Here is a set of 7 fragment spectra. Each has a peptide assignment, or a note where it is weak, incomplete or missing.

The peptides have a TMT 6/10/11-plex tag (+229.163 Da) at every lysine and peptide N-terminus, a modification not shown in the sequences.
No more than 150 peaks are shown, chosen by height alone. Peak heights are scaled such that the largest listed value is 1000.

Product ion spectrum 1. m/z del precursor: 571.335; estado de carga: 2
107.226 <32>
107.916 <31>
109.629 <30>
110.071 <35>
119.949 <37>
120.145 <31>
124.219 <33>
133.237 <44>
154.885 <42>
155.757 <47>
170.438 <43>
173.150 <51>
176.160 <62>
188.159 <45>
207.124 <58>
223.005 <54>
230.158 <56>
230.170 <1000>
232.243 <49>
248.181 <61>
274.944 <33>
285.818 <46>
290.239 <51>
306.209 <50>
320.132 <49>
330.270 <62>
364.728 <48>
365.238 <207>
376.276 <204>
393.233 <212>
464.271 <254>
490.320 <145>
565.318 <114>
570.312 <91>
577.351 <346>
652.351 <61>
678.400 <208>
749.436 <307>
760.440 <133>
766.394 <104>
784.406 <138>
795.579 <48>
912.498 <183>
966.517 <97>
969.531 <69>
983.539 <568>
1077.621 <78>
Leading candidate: not identified
Observed mass: 1140.655 Da

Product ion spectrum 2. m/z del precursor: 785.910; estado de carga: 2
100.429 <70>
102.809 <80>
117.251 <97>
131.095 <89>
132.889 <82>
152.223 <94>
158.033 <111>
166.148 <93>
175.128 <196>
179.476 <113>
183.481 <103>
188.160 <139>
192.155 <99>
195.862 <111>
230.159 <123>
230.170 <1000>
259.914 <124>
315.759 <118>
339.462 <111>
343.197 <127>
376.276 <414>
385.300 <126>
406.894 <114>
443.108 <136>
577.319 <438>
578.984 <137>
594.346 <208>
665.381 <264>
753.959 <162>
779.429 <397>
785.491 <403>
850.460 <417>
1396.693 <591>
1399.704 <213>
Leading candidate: unassigned
Observed mass: 1569.805 Da

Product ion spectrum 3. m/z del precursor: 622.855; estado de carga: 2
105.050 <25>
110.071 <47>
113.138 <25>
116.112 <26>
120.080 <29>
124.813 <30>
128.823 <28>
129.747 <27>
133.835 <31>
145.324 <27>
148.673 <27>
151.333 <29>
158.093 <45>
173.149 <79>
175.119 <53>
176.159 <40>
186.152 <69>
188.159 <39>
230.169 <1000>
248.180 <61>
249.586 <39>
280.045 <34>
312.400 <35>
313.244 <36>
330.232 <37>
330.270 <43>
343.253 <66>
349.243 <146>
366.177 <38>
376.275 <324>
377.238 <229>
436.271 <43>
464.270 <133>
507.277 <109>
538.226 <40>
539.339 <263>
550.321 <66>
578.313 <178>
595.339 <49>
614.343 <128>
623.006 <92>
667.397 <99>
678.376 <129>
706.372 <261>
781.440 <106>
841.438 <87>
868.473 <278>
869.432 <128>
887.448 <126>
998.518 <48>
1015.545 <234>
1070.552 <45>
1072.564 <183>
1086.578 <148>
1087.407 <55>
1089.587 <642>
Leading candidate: not identified
Observed mass: 1243.695 Da

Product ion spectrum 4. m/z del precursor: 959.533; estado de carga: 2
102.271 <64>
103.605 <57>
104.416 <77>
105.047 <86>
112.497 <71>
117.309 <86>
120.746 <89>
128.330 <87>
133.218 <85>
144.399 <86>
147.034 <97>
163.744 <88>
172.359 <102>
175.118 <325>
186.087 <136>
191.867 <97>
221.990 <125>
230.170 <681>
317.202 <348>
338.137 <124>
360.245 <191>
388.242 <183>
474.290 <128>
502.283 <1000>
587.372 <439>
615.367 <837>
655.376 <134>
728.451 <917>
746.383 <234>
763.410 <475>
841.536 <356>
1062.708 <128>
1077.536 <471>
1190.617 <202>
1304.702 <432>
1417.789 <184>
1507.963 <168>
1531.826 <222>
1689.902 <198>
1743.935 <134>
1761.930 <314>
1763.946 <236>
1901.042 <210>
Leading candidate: SANLLIGQEPLSYQR (0.98)
Mods: only the fixed ones | Explained intensity: 66% | Bonds covered: 8 of 14 | Observed mass: 1917.051 Da | Order not fixed by the main ion series: G7-E9, P10-Q14
Explained peaks: 175.118 (y(1)+), 186.087 (int. AN), 230.170 (whole tag), 317.202 (b(1)+), 360.245 (a(2)+), 388.242 (b(2)+), 474.290 (a(3)+), 502.283 (b(3)+), 587.372 (a(4)+), 615.367 (b(4)+), 728.451 (b(5)+), 746.383 (y(6)-NH3+), 763.410 (y(6)+), 841.536 (b(6)+), 1077.536 (y(9)+), 1190.617 (y(10)+), 1743.935 (b(14)+)

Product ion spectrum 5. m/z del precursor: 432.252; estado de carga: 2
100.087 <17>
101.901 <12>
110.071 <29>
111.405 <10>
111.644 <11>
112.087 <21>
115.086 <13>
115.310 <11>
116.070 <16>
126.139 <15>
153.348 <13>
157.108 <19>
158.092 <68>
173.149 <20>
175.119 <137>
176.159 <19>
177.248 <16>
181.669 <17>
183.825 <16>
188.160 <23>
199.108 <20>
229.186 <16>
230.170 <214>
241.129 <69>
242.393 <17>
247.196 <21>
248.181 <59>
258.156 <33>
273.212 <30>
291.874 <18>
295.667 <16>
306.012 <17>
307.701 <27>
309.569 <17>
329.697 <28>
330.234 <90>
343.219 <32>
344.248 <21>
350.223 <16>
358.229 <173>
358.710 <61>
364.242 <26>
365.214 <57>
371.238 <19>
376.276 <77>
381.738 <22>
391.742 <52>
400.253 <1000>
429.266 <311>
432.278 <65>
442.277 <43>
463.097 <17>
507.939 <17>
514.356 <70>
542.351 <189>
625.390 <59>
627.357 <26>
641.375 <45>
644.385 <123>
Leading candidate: not identified
Observed mass: 862.489 Da

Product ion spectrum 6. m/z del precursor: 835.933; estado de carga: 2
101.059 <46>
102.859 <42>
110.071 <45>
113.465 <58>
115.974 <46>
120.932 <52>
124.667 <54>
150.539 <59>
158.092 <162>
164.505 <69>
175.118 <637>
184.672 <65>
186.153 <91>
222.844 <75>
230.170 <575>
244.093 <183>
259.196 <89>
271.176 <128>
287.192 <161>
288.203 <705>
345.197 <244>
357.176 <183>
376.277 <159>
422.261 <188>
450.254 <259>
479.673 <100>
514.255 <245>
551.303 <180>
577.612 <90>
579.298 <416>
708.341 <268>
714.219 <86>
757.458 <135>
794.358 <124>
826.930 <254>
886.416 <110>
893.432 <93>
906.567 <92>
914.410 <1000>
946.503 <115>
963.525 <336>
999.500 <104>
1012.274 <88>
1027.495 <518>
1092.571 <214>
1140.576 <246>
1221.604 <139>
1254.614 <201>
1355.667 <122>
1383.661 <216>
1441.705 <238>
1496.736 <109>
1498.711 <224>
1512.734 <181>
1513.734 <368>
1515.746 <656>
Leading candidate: not identified
Observed mass: 1669.851 Da

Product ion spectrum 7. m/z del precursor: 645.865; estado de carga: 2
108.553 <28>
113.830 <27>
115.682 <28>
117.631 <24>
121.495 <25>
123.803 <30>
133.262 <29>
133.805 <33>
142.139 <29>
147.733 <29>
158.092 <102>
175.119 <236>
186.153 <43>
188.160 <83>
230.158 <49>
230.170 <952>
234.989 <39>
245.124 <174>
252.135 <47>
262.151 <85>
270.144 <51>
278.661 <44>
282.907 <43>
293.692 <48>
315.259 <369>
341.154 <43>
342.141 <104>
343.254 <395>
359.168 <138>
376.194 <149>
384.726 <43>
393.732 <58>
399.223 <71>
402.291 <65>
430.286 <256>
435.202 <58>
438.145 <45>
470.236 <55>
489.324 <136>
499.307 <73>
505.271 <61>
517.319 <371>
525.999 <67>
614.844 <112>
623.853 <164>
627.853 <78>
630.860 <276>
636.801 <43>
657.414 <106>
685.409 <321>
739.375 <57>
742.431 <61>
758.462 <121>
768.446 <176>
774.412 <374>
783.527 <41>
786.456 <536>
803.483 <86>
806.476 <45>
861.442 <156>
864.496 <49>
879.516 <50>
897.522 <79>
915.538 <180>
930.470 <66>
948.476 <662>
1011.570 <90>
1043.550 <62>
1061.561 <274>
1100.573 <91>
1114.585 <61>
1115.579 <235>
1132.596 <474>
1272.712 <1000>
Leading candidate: LSDLQTQTR (0.25)
Observed mass: 1289.715 Da
Explained peaks: 158.092 (y(1)-NH3+), 175.119 (y(1)+), 230.170 (whole tag), 315.259 (a(1)+), 343.254 (b(1)+), 402.291 (a(2)+), 430.286 (b(2)+), 505.271 (y(4)+), 517.319 (a(3)+), 758.462 (a(5)+), 768.446 (b(5)-H2O+), 786.456 (b(5)+), 861.442 (y(7)+), 930.470 (y(8)-H2O+), 948.476 (y(8)+)

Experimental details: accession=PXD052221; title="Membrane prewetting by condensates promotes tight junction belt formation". In terms of species, the sample is from Canis lupus familiaris. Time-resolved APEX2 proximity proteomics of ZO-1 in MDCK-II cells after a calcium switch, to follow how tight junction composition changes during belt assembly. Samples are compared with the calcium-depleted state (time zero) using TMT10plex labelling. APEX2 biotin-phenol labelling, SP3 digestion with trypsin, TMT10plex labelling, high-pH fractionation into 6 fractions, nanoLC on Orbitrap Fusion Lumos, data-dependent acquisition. The digestion used trypsin. Recorded on Orbitrap Fusion Lumos.